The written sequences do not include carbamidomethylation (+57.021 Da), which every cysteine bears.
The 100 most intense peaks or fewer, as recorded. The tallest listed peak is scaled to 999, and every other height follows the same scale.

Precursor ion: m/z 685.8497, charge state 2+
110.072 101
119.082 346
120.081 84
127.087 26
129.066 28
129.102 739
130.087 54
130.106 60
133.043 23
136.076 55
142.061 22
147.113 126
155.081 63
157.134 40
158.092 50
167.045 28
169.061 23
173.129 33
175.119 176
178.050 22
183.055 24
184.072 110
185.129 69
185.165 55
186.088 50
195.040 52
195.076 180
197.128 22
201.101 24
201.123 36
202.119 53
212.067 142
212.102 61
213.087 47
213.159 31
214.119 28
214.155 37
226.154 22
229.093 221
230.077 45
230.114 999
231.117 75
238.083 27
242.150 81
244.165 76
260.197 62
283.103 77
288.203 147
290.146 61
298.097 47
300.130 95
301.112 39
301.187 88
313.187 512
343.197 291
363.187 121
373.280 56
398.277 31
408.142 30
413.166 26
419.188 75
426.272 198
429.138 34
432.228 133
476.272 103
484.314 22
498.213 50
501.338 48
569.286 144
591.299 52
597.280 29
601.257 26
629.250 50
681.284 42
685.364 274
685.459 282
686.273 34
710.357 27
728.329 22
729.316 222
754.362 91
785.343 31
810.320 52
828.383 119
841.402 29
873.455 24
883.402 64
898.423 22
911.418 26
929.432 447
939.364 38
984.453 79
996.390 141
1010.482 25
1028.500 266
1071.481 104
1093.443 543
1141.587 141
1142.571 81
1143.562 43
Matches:
1. TQLVTVCHMGPK, 99%
Modified residues: only the fixed ones; Precursor error: +0.2 ppm; Matched intensity: 42%; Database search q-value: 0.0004
Identified fragments: 147.113 (y1 +K), 244.165 (y2 +P), 301.187 (y3 +G), 432.228 (y4 +M), 569.286 (y5 +H), 729.316 (y6 +C), 828.383 (y7 +V), 929.432 (y8 +T), 1028.500 (y9 +V), 1141.587 (y10 +L), 230.114 (b2 +TQ), 343.197 (b3 +L), 129.102 (y1-H2O), 130.087 (y1-NH3), 226.154 (y2-H2O), 911.418 (y8-H2O), 1010.482 (y9-H2O), 212.102 (b2-H2O), 213.087 (b2-NH3), 202.119 (a2), 429.138 (internal CHM), 498.213 (internal TVCH), 110.072 (Imm-H), 133.043 (Imm-C(cam)), 130.106 (y1-H2O+i), 231.117 (b2+i)

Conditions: The study covers Spodoptera frugiperda and Trichoplusia ni. Sample conditions: strain: Sf21; material: cells; extract: tryptic peptides, high pH reversed-phase prefractionated; method: MaxQuant Andromeda peak list, HCD FTMS. Enzyme used for proteolysis: trypsin. These are deconvoluted peaks, so an ion of higher charge, the precursor included, can appear at its 1+ m/z.